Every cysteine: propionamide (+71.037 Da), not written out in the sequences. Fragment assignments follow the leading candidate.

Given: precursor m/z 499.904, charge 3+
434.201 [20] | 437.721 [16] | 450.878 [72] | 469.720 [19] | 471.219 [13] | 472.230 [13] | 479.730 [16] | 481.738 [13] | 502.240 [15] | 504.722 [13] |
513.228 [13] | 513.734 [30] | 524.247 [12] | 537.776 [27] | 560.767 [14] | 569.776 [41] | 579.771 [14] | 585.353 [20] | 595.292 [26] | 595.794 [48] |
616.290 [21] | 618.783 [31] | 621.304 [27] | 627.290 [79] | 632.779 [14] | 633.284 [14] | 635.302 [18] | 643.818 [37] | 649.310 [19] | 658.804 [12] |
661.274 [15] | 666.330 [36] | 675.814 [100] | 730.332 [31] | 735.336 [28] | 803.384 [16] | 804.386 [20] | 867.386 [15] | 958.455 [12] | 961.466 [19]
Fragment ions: 434.20: y7^2, 437.72: y8-CH4SO^2, 450.88: y12^3, 469.72: y8^2, 502.24: y4, 504.72: y9-NH3^2, 513.23: y9^2, 537.78: y10-CH4SO^2, 560.77: y10-H2O^2, 569.78: y10^2, 595.29: y11-CH4SO^2, 616.29: y5, 618.78: y11-NH3^2, 621.30: int(PDLSAH), 627.29: y11^2, 643.82: y12-CH4SO^2, 666.33: y6-CH4SO, 675.81: y12^2, 730.33: y6, 867.39: y7, 961.47: y9-CH4SO
Interpretation: FPDLSAHNNHM(+15.99)AK, 98%
Formula: C64H96N20O20S
From protein: Creatine kinase B-type (CKB, P12277)
Protein positions: 20-32
Taxon: Homo sapiens
Precursor neutral mass: 1496.690 Da
Specificity: one end was not made by the enzyme
Stretches of unproven order: H10-K13

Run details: The biological material was derived from Homo sapiens. The digesting enzyme was trypsin. Instrument of acquisition: timsTOF Pro.